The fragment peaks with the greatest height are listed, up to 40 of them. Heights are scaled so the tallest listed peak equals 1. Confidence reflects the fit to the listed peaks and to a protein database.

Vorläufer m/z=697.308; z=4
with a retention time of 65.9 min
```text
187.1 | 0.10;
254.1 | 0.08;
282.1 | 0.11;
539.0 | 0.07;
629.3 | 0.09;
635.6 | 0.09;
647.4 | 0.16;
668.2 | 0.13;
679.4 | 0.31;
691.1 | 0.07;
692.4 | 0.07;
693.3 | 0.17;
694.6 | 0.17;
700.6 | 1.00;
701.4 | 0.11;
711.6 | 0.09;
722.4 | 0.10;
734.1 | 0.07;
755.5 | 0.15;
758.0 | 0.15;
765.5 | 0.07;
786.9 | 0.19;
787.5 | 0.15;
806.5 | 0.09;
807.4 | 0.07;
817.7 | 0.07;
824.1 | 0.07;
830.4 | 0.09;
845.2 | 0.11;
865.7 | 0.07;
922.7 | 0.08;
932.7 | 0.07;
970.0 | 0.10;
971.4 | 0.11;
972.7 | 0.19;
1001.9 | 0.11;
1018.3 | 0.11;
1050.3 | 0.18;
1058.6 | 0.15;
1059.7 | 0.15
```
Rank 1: EGIESGDPGTDDGRFYFHLGDAM(ox)QR, 0.99
Chemical formula: C118H172N34O43S
Monoisotopic mass: 2785.2038 Da
Intensity explained: 46%
Bonds covered: 9 of 24
Residues the ladder does not order: E1-G2, I3-E4, G6-D7, G9-D11, G13-H18, G20-R25
Peak assignments:
- b2+, 187.1
- b3-H2O+, 282.1
- y13+++, 539.0
- y17+++, 668.2
- y6+, 693.3
- y18+++, 700.6
- y20+++, 758.0
- y21+++, 786.9
- y7+, 806.5
- y15++ or b17++, 922.7
- y17++, 1001.9
- y18++, 1050.3
- b11+, 1058.6

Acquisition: Digestion: trypsin. Measured on Orbitrap Eclipse. The fragment scans are low resolution (about ±0.5 m/z).